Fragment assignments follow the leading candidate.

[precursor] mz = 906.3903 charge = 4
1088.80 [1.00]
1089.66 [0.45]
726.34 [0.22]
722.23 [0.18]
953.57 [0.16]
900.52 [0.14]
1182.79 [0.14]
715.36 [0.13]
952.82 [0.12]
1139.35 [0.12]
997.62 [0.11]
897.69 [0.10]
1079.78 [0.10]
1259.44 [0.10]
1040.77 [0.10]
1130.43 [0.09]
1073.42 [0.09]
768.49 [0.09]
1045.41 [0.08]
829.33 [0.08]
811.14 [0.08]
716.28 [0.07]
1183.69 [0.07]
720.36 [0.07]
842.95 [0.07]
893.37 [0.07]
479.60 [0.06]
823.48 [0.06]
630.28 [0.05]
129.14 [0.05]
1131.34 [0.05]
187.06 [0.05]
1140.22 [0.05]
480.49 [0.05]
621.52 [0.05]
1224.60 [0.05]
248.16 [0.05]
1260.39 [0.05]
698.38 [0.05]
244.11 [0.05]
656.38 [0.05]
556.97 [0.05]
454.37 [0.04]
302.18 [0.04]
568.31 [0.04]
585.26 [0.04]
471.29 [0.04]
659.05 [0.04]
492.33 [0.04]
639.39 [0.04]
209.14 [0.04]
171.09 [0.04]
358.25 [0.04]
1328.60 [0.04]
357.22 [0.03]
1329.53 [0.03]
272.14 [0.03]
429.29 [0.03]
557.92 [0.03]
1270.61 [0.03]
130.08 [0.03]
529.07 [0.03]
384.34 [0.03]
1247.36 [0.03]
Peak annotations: y2 +TK at 248.16, y4 +MI at 492.33, y5 +F at 639.39, y7 +IA at 823.48, y11 at 1224.60, y17^2+ at 952.82, y20^2+ +PSS at 1088.80, y20^3+ at 726.34, y21^2+ +T at 1139.35, y22^2+ +S at 1182.79, b2 +HA at 209.14, b5 +NMN at 568.31, b6 +M[Oxidation] at 715.36, b6^2+ at 358.25, b7 +N at 829.33, b9 +ED at 1073.42, b10 +G at 1130.43, b11 +E at 1259.44, y1-18 at 129.14, y20-18^2+ at 1079.78, a9 at 1045.41, b6 13C at 716.28, b10 13C at 1131.34, b11 13C at 1260.39
Top candidate: HANMNM[Oxidation]NEDGESTPSSPSEEHTATDNIAFMITK - 0.80; alternatively HANM[Oxidation]NMNEDGESTPSSPSEEHTATDNIAFMITK - 0.20
Localization is not certain.

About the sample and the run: Organism: Mus musculus. Sample details: strain: TX1072 female embryonic stem cell line or derived clone; material: embryonic stem cell nuclear extract; extract: anti-FLAG immunoprecipitation, on-bead digest. Cleavage enzyme: trypsin. Measured on Orbitrap Fusion (HCD). Fragments were measured at unit resolution, so match them within 0.5 m/z.